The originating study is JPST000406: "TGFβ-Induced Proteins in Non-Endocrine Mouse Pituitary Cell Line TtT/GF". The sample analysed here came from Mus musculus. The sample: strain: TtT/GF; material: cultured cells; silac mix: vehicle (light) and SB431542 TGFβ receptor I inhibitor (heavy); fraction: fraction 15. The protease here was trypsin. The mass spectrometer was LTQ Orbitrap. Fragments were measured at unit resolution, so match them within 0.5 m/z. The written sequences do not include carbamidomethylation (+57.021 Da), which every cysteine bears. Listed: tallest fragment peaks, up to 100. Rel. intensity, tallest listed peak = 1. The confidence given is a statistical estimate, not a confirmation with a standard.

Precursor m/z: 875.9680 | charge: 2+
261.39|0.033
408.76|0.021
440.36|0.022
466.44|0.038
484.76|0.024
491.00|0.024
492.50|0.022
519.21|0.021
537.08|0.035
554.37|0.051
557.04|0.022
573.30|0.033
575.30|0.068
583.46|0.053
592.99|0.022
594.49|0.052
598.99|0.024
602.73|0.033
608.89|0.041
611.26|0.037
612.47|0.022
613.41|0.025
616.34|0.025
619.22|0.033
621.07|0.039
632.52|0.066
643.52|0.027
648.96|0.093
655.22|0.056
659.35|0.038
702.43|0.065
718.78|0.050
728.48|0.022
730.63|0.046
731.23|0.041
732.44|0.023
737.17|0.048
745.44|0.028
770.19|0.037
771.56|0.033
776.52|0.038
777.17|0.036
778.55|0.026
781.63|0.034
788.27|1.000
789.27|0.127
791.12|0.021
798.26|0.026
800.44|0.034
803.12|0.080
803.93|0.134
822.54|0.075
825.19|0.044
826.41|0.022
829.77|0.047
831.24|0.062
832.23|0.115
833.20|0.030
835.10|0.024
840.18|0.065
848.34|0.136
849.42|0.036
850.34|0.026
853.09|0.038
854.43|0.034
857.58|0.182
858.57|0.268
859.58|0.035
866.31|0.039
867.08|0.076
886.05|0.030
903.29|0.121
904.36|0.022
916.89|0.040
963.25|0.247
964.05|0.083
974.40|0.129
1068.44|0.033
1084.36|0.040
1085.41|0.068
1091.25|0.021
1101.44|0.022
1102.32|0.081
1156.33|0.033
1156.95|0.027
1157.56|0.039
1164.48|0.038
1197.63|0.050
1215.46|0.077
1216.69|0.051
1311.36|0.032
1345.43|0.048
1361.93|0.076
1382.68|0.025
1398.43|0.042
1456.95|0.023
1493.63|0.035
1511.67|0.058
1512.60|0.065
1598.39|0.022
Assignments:
* 788.27 = y7
* 903.29 = y8
* 974.40 = y9
* 1102.32 = y10
* 1215.46 = y11
* 777.17 = b6
* 848.34 = b7
* 963.25 = b8
* 1398.43 = b12
* 1511.67 = b13
* 770.19 = y7-H2O
* 1084.36 = y10-H2O
* 1085.41 = y10-NH3
* 831.24 = b7-NH3
* 1493.63 = b13-H2O
* 789.27 = y7 iso1
* 849.42 = b7 iso1
* 904.36 = y8 iso1
* 964.05 = b8 iso1
* 1512.60 = b13 iso1
Possible identities:
* LFQFLQADPHNSLSK[+6.0201] | 99%
Theoretical neutral mass: 1749.9145 Da
Precursor error: +3.9 ppm
Matched intensity: 41%
Cleavages seen: 7 of 14
Source protein: Enhancer of mRNA-decapping protein 4 (Edc4, Q3UJB9)
Observed mass: 1749.921 Da
Residues whose order the peaks leave open: L1-F4, P9-S12, S14-K15